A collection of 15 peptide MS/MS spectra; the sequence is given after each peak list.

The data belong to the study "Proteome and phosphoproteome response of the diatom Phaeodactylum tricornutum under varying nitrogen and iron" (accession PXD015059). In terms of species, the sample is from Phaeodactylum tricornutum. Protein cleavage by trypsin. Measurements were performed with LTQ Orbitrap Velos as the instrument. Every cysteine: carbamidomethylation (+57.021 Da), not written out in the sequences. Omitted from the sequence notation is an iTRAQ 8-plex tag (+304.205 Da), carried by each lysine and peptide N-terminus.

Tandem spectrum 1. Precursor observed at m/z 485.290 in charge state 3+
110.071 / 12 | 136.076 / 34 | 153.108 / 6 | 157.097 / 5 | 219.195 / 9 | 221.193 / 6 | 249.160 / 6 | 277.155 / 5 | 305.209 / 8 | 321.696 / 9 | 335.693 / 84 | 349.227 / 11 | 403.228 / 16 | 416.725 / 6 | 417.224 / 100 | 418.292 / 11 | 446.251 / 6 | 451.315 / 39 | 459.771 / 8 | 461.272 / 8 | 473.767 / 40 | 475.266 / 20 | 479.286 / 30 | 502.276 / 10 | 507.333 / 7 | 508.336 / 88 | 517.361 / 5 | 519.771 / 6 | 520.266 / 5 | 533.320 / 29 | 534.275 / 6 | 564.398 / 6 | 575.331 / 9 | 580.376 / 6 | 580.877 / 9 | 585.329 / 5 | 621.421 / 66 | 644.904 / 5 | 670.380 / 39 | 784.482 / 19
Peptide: IDHYLGK
Probability: 99%
Assigned peaks:
- b4^2, 417.224
- y2, 508.336
- b3^2, 335.693
- y3, 621.421
- b5^2, 473.767
- y1, 451.315
- b3, 670.380
- imm. Y, 136.076
- precursor-18^3, 479.286
- b2, 533.320
- y4, 784.482
- imm. H, 110.071
- b1, 418.292
- b6^2, 502.276
- y5^2, 461.272
- intact tag, 305.209
- int(YL-28), 249.160
- int(YL), 277.155

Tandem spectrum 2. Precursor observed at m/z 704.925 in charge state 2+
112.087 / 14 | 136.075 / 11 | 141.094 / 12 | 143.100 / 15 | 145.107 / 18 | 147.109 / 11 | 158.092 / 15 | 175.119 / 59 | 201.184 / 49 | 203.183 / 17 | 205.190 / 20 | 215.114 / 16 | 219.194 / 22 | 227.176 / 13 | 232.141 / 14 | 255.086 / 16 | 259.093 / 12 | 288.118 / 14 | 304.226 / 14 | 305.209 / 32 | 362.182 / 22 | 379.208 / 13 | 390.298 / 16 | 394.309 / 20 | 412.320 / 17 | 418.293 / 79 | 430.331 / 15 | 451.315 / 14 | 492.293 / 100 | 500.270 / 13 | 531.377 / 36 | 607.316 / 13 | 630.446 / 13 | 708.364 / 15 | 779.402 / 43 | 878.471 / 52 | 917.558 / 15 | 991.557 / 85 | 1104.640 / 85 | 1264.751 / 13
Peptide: ILVATDLFGR
Probability: 99%
Assigned peaks:
- y4, 492.293
- y9, 991.557
- b1, 418.293
- y1, 175.119
- y8, 878.471
- y7, 779.402
- b2, 531.377
- intact tag, 305.209
- y3-17, 362.182
- a1, 390.298
- y2-17, 215.114
- y1-17, 158.092
- y6, 708.364
- b6, 917.558
- imm. R-17, 112.087
- y2, 232.141
- int(ATD), 288.118
- y5, 607.316
- b3, 630.446
- y3, 379.208

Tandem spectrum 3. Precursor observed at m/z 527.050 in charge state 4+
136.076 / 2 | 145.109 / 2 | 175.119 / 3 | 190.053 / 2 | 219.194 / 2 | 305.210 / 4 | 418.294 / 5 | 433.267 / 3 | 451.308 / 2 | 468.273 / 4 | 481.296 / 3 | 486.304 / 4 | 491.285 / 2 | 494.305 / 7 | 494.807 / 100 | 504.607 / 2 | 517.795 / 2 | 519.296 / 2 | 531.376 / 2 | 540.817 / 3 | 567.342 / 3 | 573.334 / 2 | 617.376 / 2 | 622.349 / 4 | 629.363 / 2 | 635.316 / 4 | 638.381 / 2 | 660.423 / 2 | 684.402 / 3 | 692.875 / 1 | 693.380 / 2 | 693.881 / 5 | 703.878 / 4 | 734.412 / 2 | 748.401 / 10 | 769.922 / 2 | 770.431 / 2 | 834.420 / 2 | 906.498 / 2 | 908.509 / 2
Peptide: YVASM(ox)DKLSPITR
Probability: 90%
Assigned peaks:
- y4, 486.304
- b1, 468.273
- intact tag, 305.210
- y1, 175.119
- b2, 567.342
- imm. Y, 136.076
- y5, 573.334
- y8^2, 617.376
- b11-18^2, 906.498
- b3, 638.381
- y11^2, 769.922
- y10^2, 734.412

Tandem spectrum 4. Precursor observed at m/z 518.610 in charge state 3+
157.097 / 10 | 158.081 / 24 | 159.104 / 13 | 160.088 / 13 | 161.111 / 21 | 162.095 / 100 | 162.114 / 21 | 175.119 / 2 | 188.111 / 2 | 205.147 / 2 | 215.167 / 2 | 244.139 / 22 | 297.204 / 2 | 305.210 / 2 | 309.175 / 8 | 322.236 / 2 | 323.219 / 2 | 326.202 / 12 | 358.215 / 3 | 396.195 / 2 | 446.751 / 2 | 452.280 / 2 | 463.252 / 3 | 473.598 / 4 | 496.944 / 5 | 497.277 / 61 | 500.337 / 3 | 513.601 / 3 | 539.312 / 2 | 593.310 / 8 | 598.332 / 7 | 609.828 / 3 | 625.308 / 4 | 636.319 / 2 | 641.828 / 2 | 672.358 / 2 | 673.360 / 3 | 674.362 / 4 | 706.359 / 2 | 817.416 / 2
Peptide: FSM(ox)NRPTAGPR
Probability: 90%
Assigned peaks:
- precursor-64^3, 497.277
- y6, 598.332
- intact tag, 305.210
- y1, 175.119
- b9^2, 641.828
- b1, 452.280
- b2, 539.312

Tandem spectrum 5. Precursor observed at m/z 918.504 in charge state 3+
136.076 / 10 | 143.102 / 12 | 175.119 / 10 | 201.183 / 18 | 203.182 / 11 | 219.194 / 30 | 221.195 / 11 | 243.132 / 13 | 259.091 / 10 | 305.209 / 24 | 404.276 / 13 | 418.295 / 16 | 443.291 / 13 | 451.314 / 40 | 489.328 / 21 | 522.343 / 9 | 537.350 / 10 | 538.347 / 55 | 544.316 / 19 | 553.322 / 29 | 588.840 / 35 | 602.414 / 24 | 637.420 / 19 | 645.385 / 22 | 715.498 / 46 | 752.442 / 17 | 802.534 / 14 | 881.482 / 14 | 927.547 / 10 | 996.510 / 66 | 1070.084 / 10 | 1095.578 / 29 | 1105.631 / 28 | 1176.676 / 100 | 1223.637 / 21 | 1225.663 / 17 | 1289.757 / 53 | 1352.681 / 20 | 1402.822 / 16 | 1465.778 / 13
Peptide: AILLSTSDAIIEQVDENVSK
Probability: 90%
Assigned peaks:
- b9, 1176.676
- y2, 538.347
- b10, 1289.757
- b4, 715.498
- y1, 451.314
- b8, 1105.631
- b3, 602.414
- intact tag, 305.209
- b2, 489.328
- y3, 637.420
- b11, 1402.822
- b5, 802.534
- int(IE), 243.132

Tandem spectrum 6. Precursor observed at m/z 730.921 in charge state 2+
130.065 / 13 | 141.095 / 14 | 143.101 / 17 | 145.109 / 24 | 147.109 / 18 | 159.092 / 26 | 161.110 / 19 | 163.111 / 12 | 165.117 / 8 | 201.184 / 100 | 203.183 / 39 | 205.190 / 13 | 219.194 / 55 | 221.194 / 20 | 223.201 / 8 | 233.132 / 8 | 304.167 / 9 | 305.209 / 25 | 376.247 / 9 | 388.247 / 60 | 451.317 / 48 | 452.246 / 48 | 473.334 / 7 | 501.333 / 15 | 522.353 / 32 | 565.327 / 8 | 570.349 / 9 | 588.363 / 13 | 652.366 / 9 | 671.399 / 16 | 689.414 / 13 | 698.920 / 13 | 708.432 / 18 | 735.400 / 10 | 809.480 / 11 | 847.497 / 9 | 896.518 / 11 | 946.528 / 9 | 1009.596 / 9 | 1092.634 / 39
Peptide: M(ox)LSTWAK
Probability: 99%
Assigned peaks:
- y1, 451.317
- b1, 452.246
- y2, 522.353
- imm. W, 159.092
- intact tag, 305.209
- y3, 708.432
- b2-64, 501.333
- b4-64, 689.414
- b3-64, 588.363
- precursor-64^2, 698.920
- y4, 809.480
- y5, 896.518
- b4-18, 735.400
- b3, 652.366
- b6-64, 946.528
- y6, 1009.596
- b2, 565.327

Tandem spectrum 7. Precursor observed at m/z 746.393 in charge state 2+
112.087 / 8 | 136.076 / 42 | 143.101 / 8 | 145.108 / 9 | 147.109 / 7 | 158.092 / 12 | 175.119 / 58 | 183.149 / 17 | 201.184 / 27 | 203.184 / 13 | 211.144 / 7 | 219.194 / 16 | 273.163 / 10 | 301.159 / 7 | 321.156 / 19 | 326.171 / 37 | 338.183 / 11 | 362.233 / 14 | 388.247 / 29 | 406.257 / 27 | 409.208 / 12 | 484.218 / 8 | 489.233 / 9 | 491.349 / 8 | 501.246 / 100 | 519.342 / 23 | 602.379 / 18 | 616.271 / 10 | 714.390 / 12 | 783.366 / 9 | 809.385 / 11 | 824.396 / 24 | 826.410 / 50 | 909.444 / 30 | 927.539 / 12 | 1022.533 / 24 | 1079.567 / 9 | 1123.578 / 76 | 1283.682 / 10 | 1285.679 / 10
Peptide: TLM(ox)PIDYYR
Probability: 99%
Assigned peaks:
- y3, 501.246
- y1, 175.119
- y6, 826.410
- imm. Y, 136.076
- int(PID), 326.171
- y7-64, 909.444
- b1, 406.257
- y8-64, 1022.533
- b2, 519.342
- y2-17, 321.156
- b3-64, 602.379
- int(PI-28), 183.149
- y1-17, 158.092
- b6-64, 927.539
- y2, 338.183
- y6-17, 809.385
- y4, 616.271
- int(PIDY), 489.233
- y3-17, 484.218
- a2, 491.349
- imm. R-17, 112.087
- int(PI), 211.144

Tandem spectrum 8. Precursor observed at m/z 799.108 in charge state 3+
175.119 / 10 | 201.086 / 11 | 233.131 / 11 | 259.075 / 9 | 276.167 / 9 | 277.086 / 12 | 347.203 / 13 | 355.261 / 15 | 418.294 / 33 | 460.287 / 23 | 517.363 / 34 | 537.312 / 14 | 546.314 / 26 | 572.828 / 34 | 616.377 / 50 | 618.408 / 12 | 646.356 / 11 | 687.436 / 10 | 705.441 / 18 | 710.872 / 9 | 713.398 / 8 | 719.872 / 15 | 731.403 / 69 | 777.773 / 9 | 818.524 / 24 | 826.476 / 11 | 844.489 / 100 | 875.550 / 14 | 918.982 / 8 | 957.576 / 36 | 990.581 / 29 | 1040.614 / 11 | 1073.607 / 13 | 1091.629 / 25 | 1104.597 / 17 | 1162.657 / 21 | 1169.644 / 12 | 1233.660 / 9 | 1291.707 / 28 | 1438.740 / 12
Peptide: IVTSLGDTAEM(ox)IIDGVLATR
Probability: 99%
Assigned peaks:
- y8, 844.489
- y7, 731.403
- y6, 616.377
- y9, 957.576
- b2, 517.363
- b1, 418.294
- b7, 990.581
- b10, 1291.707
- b8, 1091.629
- b5, 818.524
- y4, 460.287
- b9, 1162.657
- b4, 705.441
- y10, 1104.597
- b6, 875.550
- b8-18, 1073.607
- y3, 347.203
- int(EM(ox)), 277.086
- b3, 618.408
- b11, 1438.740
- y11-64, 1169.644
- y8-18, 826.476
- y10-64, 1040.614
- int(AE), 201.086
- b4-18, 687.436
- y1, 175.119
- int(EM(ox)-18), 259.075
- precursor-64^3, 777.773
- y2, 276.167
- y11, 1233.660
- y7-18, 713.398

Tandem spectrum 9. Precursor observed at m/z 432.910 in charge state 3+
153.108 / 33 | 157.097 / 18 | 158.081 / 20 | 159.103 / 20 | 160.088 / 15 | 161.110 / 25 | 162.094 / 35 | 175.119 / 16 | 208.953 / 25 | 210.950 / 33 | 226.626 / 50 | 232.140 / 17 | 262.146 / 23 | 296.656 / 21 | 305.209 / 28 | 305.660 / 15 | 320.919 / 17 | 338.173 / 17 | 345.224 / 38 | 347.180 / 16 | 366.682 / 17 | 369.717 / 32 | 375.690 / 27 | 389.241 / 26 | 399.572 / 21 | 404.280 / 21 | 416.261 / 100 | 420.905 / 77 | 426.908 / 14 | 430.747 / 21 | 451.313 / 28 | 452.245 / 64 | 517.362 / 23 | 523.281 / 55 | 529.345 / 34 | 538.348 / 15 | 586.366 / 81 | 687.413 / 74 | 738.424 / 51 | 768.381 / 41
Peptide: M(ox)ASTGLAIGR
Probability: 99%
Assigned peaks:
- y4, 416.261
- y6, 586.366
- y7, 687.413
- b1, 452.245
- b2, 523.281
- b5, 768.381
- y3, 345.224
- y5, 529.345
- y2, 232.140
- y1, 175.119
- precursor-18^3, 426.908

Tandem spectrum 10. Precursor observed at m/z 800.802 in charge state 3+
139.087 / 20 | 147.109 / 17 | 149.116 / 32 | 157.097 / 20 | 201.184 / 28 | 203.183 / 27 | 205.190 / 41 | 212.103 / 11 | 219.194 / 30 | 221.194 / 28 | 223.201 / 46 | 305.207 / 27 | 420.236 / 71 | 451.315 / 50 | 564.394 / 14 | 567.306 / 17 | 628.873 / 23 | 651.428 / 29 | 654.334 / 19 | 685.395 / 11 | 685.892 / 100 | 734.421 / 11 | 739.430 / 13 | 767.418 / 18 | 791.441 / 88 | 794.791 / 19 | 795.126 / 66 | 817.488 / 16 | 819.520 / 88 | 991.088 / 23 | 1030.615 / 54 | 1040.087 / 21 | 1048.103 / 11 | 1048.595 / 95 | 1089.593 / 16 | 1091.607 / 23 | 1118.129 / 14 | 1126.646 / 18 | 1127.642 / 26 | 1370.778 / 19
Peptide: DFSIGKNPNPASIK
Probability: 99%
Assigned peaks:
- b7^2, 685.892
- y5, 819.520
- b9^2, 791.441
- b1, 420.236
- precursor-17^3, 795.126
- y7, 1030.615
- y1, 451.315
- y3, 651.428
- y8-17, 1127.642
- y13^2, 991.088
- b6^2, 628.873
- precursor-18^3, 794.791
- b7, 1370.778
- b3, 654.334
- b4, 767.418
- y8-18, 1126.646
- b2, 567.306
- y10^2, 817.488
- y2, 564.394
- int(NP), 212.103
- b8^2, 734.421

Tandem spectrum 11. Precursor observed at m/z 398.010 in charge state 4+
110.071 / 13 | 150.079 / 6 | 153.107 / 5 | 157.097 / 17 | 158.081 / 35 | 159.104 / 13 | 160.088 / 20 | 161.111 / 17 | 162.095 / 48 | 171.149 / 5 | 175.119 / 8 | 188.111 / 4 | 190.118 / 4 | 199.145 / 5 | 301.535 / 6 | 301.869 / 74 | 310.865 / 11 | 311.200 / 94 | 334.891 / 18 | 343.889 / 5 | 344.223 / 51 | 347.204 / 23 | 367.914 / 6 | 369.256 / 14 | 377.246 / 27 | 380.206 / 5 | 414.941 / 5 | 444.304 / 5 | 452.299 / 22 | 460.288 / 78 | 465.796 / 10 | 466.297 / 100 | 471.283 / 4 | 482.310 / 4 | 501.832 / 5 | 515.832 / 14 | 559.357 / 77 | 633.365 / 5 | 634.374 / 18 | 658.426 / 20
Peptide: KGHVVLATR
Probability: 98%
Assigned peaks:
- b3^2, 466.297
- b3^3, 311.200
- y4, 460.288
- y5, 559.357
- b4^3, 344.223
- b5^3, 377.246
- y3, 347.204
- y6, 658.426
- b4^2, 515.832
- b1^2, 369.256
- imm. H, 110.071
- y1, 175.119
- int(VV-28), 171.149
- int(VV), 199.145
- b6^3, 414.941

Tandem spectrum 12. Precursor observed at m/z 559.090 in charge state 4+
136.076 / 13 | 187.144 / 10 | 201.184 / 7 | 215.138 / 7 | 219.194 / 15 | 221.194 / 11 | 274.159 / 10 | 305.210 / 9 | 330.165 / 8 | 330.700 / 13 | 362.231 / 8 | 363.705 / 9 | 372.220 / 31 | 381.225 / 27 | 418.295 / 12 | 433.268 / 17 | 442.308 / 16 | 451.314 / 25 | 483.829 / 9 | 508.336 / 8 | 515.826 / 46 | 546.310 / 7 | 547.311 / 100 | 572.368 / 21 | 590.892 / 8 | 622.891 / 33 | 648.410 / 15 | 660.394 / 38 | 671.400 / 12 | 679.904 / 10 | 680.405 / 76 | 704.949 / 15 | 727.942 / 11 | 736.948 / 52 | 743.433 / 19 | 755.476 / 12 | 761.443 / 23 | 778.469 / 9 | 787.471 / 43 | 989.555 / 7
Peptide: GANITLDTIM(ox)KK
Probability: 99%
Assigned peaks:
- b3, 547.311
- y6^2, 680.405
- y7^2, 736.948
- y3^2, 515.826
- y8^2, 787.471
- b4, 660.394
- y5^2, 622.891
- y1, 451.314
- b5, 761.443
- y4^2, 572.368
- b5-18, 743.433
- b2, 433.268
- y2^2, 442.308
- y7-64^2, 704.949
- y6-64^2, 648.410
- y6-18^2, 671.400
- y8-64^2, 755.476
- y7-18^2, 727.942
- int(IT-28), 187.144
- intact tag, 305.210
- y8-18^2, 778.469
- y3-64^2, 483.829
- int(TLD), 330.165
- y5-64^2, 590.892
- b1, 362.231
- b7, 989.555
- int(IT), 215.138

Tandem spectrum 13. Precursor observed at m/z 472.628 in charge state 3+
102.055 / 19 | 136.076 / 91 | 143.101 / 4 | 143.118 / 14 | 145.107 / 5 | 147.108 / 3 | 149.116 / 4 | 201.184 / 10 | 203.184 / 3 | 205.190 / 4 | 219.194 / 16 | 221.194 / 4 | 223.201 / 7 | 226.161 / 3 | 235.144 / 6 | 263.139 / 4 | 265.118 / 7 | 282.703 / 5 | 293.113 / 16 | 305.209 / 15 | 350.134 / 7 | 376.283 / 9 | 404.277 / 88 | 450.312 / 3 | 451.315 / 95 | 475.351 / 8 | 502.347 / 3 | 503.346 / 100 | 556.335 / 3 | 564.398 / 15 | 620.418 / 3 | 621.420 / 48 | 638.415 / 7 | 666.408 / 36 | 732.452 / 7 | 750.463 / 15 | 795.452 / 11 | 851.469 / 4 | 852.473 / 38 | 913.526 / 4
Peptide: VVYEGLK
Probability: 99%
Assigned peaks:
- b2, 503.346
- y1, 451.315
- imm. Y, 136.076
- b1, 404.277
- y3, 621.420
- b5, 852.473
- b3, 666.408
- imm. E, 102.055
- int(YE), 293.113
- intact tag, 305.209
- y2, 564.398
- y4, 750.463
- b4, 795.452
- a1, 376.283
- a2, 475.351
- a3, 638.415
- int(YE-28), 265.118
- int(YEG), 350.134
- y4-18, 732.452
- int(VY-28), 235.144
- y2^2, 282.703
- y5, 913.526
- int(VY), 263.139
- y1^2, 226.161

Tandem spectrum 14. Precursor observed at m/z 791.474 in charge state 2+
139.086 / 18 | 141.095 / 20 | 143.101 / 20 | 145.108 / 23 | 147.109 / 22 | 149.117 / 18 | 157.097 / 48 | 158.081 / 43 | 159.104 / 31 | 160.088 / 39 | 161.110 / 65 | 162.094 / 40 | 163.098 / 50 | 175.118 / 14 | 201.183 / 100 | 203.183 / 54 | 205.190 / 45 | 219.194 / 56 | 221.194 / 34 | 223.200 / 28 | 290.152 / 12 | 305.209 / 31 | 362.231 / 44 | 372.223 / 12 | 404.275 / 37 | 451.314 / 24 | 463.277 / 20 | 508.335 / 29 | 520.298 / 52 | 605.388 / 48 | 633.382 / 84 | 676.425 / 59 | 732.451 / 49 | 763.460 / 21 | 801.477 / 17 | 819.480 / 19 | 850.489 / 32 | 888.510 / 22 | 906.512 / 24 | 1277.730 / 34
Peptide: GTGLVSSPAGK
Probability: 99%
Assigned peaks:
- b4, 633.382
- y4, 676.425
- b3, 520.298
- b5, 732.451
- a4, 605.388
- b1, 362.231
- y6, 850.489
- intact tag, 305.209
- y2, 508.335
- y1, 451.314
- b7, 906.512
- b7-18, 888.510
- y5, 763.460
- b2, 463.277
- b6, 819.480
- b6-18, 801.477

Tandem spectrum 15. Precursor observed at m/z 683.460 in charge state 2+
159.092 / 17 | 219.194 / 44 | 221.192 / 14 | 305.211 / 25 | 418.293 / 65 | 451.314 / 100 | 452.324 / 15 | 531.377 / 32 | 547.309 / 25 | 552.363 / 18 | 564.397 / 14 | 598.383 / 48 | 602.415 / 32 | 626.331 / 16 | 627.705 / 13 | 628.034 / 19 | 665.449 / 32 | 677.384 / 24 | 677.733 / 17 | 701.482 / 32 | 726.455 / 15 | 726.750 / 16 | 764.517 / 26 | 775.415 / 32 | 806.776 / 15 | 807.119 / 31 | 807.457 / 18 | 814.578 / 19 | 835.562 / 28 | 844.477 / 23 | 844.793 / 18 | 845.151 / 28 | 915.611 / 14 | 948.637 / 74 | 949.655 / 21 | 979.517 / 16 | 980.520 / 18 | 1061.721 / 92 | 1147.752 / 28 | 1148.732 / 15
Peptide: LLAVLTK
Probability: 90%
Assigned peaks:
- y1, 451.314
- y6, 948.637
- b1, 418.293
- b2, 531.377
- y3, 665.449
- b4, 701.482
- b3, 602.415
- y5, 835.562
- y4, 764.517
- intact tag, 305.211
- b5, 814.578
- y2, 552.363
- b6, 915.611